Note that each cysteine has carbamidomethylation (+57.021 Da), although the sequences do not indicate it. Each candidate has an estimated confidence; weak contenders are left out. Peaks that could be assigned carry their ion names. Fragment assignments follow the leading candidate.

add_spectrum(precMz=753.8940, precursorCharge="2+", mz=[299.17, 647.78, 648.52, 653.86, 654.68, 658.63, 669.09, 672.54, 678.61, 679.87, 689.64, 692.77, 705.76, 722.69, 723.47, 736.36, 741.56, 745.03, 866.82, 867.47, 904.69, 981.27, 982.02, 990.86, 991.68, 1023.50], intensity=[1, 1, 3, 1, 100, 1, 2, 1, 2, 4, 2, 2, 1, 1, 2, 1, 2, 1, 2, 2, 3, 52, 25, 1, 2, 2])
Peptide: ISGLIEEFQLSDR
Estimated confidence: low

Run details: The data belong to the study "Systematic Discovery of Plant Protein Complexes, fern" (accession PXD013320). Species of origin: Ceratopteris richardii. The sample: run type: fraction series; material: frond extract; extract: native extract, size exclusion chromatography. The protease used was trypsin. Acquisition was done on Orbitrap Fusion. The fragment scans are low resolution (about ±0.5 m/z).